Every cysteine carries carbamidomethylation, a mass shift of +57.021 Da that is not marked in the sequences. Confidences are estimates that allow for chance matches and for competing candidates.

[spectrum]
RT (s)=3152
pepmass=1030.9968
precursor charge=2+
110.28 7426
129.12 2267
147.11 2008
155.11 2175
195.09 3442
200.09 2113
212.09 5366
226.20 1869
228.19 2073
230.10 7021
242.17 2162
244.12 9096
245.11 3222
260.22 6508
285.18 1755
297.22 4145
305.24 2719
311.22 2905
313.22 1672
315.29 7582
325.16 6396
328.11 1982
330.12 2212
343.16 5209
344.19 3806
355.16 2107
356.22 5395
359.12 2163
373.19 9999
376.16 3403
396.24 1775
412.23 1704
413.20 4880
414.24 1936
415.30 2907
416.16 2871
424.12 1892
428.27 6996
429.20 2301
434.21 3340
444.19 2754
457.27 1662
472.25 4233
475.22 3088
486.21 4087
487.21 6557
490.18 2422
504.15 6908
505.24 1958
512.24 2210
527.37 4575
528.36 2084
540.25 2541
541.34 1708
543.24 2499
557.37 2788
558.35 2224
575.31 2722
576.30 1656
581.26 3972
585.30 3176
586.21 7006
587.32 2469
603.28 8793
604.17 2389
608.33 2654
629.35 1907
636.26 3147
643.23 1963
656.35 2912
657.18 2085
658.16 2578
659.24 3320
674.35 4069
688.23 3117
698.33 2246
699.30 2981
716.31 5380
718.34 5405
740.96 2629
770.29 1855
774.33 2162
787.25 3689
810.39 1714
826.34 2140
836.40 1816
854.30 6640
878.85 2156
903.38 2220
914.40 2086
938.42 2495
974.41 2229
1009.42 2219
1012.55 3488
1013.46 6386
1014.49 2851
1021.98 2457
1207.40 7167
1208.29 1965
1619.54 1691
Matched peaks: 147.11 = y1+ +K, 305.24 = y3+ +AS, 434.21 = y4+ +E, 581.26 = y5+ +F, 718.34 = y6+ +H, 938.42 = y8+ +GY, 1009.42 = y9+ +A, 1207.40 = y11+ +PT, 810.39 = y14++ +GHW[Dioxidation], 230.10 = b3+ +GAT, 343.16 = b4+ +I, 636.26 = b7+ +VGH, 854.30 = b8+ +W[Dioxidation], 740.96 = b14++, 878.85 = b16++ +FE, 914.40 = b17++ +A, 212.09 = b3-H2O+, 325.16 = b4-H2O+, 836.40 = b8-H2O+, 608.33 = a7+, 826.34 = a8+, 129.12 = b2+ or y1-H2O+, 1021.98 = prec-H2O++, 1208.29 = y11+ isotope
Proposed sequence: GATIVGHW[Dioxidation]PTAGYHFEASK
Estimated confidence: good, 90%
Modified residues: dioxidation on W8; Elemental formula: C94H133N25O28; Backbone bonds with an ion: 13 of 18; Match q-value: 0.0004; Measured neutral mass: 2059.979 Da; Residues whose order the peaks leave open: G1-T3, G6-H7, P9-T10, G12-Y13

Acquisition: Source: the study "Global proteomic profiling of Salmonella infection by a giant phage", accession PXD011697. In terms of species, the sample is from Salmonella phage SPN3US. Experimental condition: material: cells; medium: M9CA medium with glucose. The peptides result from digestion with trypsin. Mass spectrometer: Orbitrap Fusion Lumos. MS2 resolution: low (0.5 m/z tolerance).